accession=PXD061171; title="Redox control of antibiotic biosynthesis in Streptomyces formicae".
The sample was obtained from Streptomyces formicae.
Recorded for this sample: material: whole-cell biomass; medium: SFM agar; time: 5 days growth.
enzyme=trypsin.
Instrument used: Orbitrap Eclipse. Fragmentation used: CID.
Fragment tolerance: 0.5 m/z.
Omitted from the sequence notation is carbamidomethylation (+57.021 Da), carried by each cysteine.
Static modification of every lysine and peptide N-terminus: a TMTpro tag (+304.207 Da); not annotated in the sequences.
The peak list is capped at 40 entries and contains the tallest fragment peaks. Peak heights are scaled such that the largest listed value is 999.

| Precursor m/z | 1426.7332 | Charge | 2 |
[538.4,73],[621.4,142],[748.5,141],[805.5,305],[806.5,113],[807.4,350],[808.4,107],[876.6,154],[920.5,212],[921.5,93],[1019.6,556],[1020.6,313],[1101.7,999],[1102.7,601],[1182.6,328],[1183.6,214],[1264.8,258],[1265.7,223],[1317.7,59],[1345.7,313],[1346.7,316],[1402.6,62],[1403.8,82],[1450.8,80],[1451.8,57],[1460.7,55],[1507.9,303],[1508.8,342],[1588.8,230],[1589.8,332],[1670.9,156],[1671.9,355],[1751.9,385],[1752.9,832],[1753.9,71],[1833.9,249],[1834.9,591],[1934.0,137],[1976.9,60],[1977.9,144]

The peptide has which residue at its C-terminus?
Lysine, written K.

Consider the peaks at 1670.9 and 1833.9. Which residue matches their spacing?
Observed difference: 163.0. Matching residue: tyrosine (Y). Residue mass: 163.1.

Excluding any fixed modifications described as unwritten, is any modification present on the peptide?
No modifications to list.

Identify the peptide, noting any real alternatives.
- NSDADLVYYGGEYPQAGPLSK 99%

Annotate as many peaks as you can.
1101.7 = y8; 1102.7 = y8 isotope; 1019.6 = b7; 1751.9 = b13; 807.4 = b5; 1508.8 = y12 isotope; 1182.6 = b8; 1346.7 = b9 isotope; 1020.6 = b7 isotope; 1345.7 = b9; 805.5 = y5; 1507.9 = y12; 1264.8 = y9; 1833.9 = y14; 1588.8 = b12; 1265.7 = y9 isotope; 1183.6 = b8 isotope; 920.5 = b6; 1670.9 = y13; 876.6 = y6; 621.4 = b3; 748.5 = y4; 806.5 = y5 isotope; 808.4 = b5 isotope; 921.5 = b6 isotope; 1450.8 = y11; 538.4 = y2; 1402.6 = b10; 1976.9 = b15; 1317.7 = a9; 1451.8 = y11 isotope